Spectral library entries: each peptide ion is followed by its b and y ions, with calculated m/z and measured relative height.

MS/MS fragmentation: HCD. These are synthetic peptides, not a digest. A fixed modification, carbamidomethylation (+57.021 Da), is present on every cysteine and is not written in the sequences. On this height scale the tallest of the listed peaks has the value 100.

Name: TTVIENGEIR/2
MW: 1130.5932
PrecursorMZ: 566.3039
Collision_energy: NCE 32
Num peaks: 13
203.103 30 b2
288.203 17 y2
302.171 14 b3
415.255 3 b4
415.722 3 y7²⁺
417.246 2 y3
465.256 1 y8²⁺
474.267 10 y4
588.310 36 y5
717.353 89 y6
830.437 100 y7
929.505 61 y8
1030.553 3 y9

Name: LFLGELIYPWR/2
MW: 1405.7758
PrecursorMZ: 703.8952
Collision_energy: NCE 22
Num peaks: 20
175.119 3 y1
261.160 57 b2
361.198 2 y2
374.244 19 b3
431.265 5 b4
458.251 60 y3
560.308 20 b5
573.819 26 y9²⁺
621.314 100 y4
647.353 9 y10²⁺
673.392 42 b6
734.398 55 y5
786.476 45 b7
847.482 35 y6
949.539 25 b8
976.525 12 y7
1033.547 55 y8
1146.631 44 y9
1232.671 2 b10
1293.699 2 y10

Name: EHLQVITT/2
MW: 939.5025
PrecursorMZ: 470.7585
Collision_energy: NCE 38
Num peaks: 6
120.066 94 y1
221.113 47 y2
267.109 93 b2
380.193 100 b3
508.251 99 b4
607.320 64 b5

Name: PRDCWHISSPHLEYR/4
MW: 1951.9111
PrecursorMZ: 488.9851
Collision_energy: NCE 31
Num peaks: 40
175.119 15 y1
254.161 4 b2
265.113 1 b4²⁺
290.658 7 y4²⁺
330.166 3 y8³⁺
338.182 49 y2
351.496 1 b8³⁺
358.153 3 b5²⁺
359.188 18 y5²⁺
369.188 11 b3
407.714 45 y6²⁺
413.547 20 y10³⁺
426.682 61 b6²⁺
451.230 10 y7²⁺
458.544 34 b11³⁺
467.225 58 y3
475.574 1 y11³⁺
483.224 20 b7²⁺
494.746 34 y8²⁺
496.238 6 b12³⁺
526.740 8 b8²⁺
528.917 7 y12³⁺
529.219 14 b4
539.253 8 b13³⁺
551.288 35 y9²⁺
567.260 3 y13³⁺
570.256 44 b9²⁺
580.309 100 y4
618.783 17 b10²⁺
619.293 15 y14³⁺
619.817 15 y10²⁺
687.312 27 b11²⁺
715.298 20 b5
717.368 15 y5
814.421 11 y6
852.357 13 b6
901.453 4 y7
965.441 1 b7
988.485 13 y8
1101.569 3 y9

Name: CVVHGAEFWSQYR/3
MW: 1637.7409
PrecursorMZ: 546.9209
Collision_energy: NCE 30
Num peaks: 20
175.119 10 y1
248.620 1 b4²⁺
260.106 5 b2
312.650 4 b6²⁺
338.182 7 y2
370.180 2 y5²⁺
377.171 8 b7²⁺
450.705 1 b8²⁺
466.241 15 y3
496.234 7 b4
553.273 100 y4
624.292 14 b6
640.794 4 y10²⁺
690.328 2 y11²⁺
739.352 44 y5
753.335 40 b7
886.421 10 y6
900.403 33 b8
1086.483 2 b9
1143.522 2 y9

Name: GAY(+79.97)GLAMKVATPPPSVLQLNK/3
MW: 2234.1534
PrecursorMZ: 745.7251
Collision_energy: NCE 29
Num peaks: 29
129.066 3 b2
147.113 3 y1
261.156 3 y2
372.096 9 b3
374.240 3 y3
429.117 5 b4
449.771 5 y8²⁺
498.298 33 y9²⁺
521.743 2 b10²⁺
542.201 7 b5
546.824 100 y10²⁺
572.267 3 b11²⁺
597.348 2 y11²⁺
613.238 8 b6
615.382 2 y5
620.793 3 b12²⁺
744.279 9 b7
801.483 4 y7
847.487 4 y16²⁺
872.374 2 b8
898.536 29 y8
971.442 6 b9
995.588 37 y9
1042.479 7 b10
1045.031 2 b20²⁺
1092.641 33 y10
1143.527 18 b11
1193.689 4 y11
1264.726 4 y12

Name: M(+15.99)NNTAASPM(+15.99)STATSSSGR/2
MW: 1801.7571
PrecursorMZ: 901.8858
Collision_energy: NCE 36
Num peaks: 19
175.119 11 y1
232.140 14 y2
262.086 86 b2
319.172 14 y3
376.129 42 b3
406.204 22 y4
477.176 33 b4
493.237 36 y5
548.213 11 b5
549.248 25 y11²⁺
594.284 33 y6
665.321 53 y7
766.369 36 y8
853.401 53 y9
1097.489 100 y11
1184.521 61 y12
1255.558 56 y13
1326.595 31 y14
1427.643 11 y15

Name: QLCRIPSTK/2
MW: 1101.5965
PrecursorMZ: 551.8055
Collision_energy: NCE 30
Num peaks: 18
147.113 87 y1
242.150 17 b2
248.160 64 y2
335.193 15 y3
336.187 6 b5²⁺
402.181 4 b3
431.234 6 y7²⁺
432.245 100 y4
478.753 43 b8²⁺
487.776 13 y8²⁺
545.329 13 y5
558.282 33 b4
671.366 55 b5
701.430 17 y6
855.451 33 b7
861.461 98 y7
956.498 39 b8
974.545 35 y8

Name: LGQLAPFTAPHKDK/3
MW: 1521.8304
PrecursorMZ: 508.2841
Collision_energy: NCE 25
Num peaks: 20
147.113 4 y1
171.113 17 b2
262.140 3 y2
299.171 41 b3
312.677 4 y5²⁺
390.235 2 y3
412.255 7 b4
472.253 4 y8²⁺
483.293 8 b5
520.780 100 y9²⁺
556.298 73 y10²⁺
612.840 63 y11²⁺
624.346 16 y5
676.870 21 y12²⁺
695.383 6 y6
705.380 91 y13²⁺
796.431 8 y7
943.500 3 y8
1040.552 21 y9
1111.589 4 y10

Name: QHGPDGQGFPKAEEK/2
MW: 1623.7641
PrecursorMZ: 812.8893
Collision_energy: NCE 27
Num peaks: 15
266.125 48 b2
276.155 35 y2
323.146 12 b3
405.198 11 y3
476.235 25 y4
680.331 61 y13²⁺
701.383 94 y6
739.837 47 b14²⁺
748.860 66 y14²⁺
848.451 9 y7
905.473 34 y8
924.396 30 b9
1090.553 74 y10
1302.632 31 y12
1359.654 100 y13

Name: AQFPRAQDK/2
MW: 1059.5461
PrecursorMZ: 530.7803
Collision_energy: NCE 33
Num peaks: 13
147.113 13 y1
200.103 85 b2
262.140 13 y2
347.171 7 b3
357.698 6 y6²⁺
431.233 21 y7²⁺
495.262 11 y8²⁺
600.325 7 b5
617.337 5 y5
714.389 94 y6
799.421 10 b7
861.458 100 y7
914.448 22 b8

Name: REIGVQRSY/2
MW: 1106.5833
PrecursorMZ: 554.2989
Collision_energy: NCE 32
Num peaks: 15
182.081 28 y1
269.113 43 y2
286.151 23 b2
399.235 16 b3
411.727 17 y7²⁺
420.246 99 b7²⁺
425.214 7 y3
456.257 25 b4
463.762 45 b8²⁺
553.273 14 y4
555.325 88 b5
683.383 54 b6
709.363 38 y6
822.447 100 y7
951.489 65 y8

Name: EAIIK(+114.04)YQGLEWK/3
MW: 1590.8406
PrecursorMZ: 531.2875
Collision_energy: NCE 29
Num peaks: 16
147.113 19 y1
201.087 20 b2
288.163 2 y4²⁺
314.171 9 b3
333.192 45 y2
462.235 20 y3
575.319 13 y4
583.304 42 y8²⁺
630.335 2 b10²⁺
632.340 100 y5
639.846 34 y9²⁺
696.388 8 y10²⁺
760.399 26 y6
832.456 3 b6
923.462 36 y7
1165.600 9 y8